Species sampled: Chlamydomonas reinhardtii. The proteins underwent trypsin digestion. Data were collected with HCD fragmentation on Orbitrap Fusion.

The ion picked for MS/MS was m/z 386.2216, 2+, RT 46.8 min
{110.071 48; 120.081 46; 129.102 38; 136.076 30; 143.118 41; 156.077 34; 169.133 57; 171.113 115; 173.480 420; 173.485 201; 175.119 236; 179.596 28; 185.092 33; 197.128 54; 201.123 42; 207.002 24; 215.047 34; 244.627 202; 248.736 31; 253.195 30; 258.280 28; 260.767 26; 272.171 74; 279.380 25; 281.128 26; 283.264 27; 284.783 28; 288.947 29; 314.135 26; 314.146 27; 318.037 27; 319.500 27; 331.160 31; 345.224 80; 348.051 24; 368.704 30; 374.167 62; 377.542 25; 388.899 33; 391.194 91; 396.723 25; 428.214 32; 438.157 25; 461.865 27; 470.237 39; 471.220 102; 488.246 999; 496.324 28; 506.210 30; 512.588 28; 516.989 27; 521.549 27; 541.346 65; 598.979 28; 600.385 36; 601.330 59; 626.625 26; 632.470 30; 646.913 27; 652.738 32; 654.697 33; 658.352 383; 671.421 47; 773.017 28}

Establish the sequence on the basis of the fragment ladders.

A precursor at m/z 386.2216 with charge 2+ means a neutral mass of 770.429 Da.

y ions: C-terminus first, starting mass water plus a proton (19.018):
y1 175.119: +156.101 = R
y3 391.194: +216.075 = maybe D + T, or E + S; order not shown
y4 488.246: +97.052 = P
y5 601.330: +113.084 = L/I
y6 658.352: +57.022 = G
The last y ion falls 113.08 short of MH+, which corresponds to L/I

Partial sequence: LGLP[216.075]R. Mass does not tell L from I, so L stands for either.

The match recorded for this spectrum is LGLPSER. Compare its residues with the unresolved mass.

SE weighs 216.075, for the gap of 216.075.
Whole peptide: calculated 770.429 Da, measured 770.429.

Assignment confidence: fairly high
Annotation:
mz,ion
488.246,y4
658.352,y6
175.119,y1
244.627,y4^2
171.113,b2
471.220,y4-17
391.194,y3
374.167,y3-17
601.330,y5
143.118,a2
470.237,y4-18
185.092,internal-PS
314.135,internal-PSE